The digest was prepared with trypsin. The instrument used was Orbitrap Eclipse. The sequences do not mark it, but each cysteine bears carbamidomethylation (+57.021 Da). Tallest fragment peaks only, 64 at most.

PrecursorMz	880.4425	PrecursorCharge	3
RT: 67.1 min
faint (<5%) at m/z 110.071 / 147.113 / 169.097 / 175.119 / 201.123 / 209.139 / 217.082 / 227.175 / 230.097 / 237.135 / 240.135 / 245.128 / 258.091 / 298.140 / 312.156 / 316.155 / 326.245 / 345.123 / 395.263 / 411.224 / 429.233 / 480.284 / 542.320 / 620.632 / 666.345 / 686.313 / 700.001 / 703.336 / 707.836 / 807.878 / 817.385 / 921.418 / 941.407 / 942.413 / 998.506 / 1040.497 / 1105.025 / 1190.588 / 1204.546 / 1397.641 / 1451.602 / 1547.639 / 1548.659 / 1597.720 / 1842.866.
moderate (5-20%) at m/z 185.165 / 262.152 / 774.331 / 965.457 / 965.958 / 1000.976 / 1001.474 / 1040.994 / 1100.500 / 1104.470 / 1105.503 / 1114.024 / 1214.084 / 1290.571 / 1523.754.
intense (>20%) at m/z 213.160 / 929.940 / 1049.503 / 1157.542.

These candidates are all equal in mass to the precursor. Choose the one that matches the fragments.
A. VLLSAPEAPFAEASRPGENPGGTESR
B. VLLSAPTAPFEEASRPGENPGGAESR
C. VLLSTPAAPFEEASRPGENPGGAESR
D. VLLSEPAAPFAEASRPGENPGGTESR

D.

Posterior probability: 99%
Peak annotations:
1049.50 → y21 2+
929.94 → y18 2+
1157.54 → y23 2+
213.16 → b2
185.17 → a2
1214.08 → y24 2+
1114.02 → y22 2+
965.96 → y19 2+ iso1
1105.50 → y22-NH3 2+
1001.47 → y20 2+ iso1
262.15 → y2
1100.50 → y11
1040.99 → y21-NH3 2+
965.46 → y19 2+
1000.98 → y20 2+
1105.03 → y22-H2O 2+
707.84 → y14 2+
1040.50 → y21-H2O 2+
169.10 → int. PA
703.34 → y7
240.14 → int. PAA
817.39 → y8
807.88 → y16 2+
298.14 → int. EPA
326.25 → b3
217.08 → int. SE
175.12 → y1
542.32 → b5
201.12 → int. LS
1597.72 → y16-NH3
921.42 → y18-NH3 2+
245.13 → y2-NH3
227.18 → int. LL
1397.64 → y14-NH3
686.31 → y7-NH3
395.26 → b4-H2O